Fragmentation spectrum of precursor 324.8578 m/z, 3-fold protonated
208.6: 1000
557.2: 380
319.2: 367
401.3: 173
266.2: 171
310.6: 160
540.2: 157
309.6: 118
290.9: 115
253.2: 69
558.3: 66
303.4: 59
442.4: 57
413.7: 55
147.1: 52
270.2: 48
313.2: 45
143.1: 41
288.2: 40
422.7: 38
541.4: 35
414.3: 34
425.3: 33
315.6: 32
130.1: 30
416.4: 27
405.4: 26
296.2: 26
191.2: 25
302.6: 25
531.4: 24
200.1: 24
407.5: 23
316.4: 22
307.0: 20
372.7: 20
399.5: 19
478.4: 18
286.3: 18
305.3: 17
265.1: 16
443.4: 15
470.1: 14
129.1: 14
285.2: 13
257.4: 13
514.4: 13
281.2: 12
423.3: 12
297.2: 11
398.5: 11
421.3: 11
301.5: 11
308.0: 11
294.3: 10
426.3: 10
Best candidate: (carb)-RLEDLRK
Probability: 85%
Other contenders: anything else (confidence 15%)
Elemental formula: C40H73N15O13
Protein: Pyruvate carboxylase (pyc, Q9KWU4)
Location: 597-603
Organism: Bacillus subtilis
Order not shown by the fragments: none
Assigned peaks: 208.6 y3++, 557.2 b4, 319.2 prec-H2O+++, 266.2 y4++, 540.2 b4-NH3, 558.3 b4 13C, 303.4 y2, 442.4 b3, 147.1 y1, 313.2 b2, 541.4 b4-NH3 13C, 130.1 y1-NH3, 416.4 y3, 296.2 b2-NH3, 531.4 y4, 200.1 b1, 443.4 b3 13C

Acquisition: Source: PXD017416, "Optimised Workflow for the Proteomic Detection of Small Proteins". Species: Bacillus subtilis subsp. subtilis str. 168. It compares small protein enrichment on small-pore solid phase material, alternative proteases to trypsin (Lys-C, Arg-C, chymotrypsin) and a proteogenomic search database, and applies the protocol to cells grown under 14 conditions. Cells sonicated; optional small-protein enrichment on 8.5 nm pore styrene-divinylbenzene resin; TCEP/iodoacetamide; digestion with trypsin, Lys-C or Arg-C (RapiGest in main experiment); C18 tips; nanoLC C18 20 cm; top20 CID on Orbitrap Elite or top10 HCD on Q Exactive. Conditions of this sample: strain: 168 trp+; material: cells; extract: Lys-C digest; method: LTQ Orbitrap Elite, CID. Proteins were subjected to digestion with trypsin. The fragments were produced by CID. Fragment masses are of low resolution, good to about 0.5 m/z.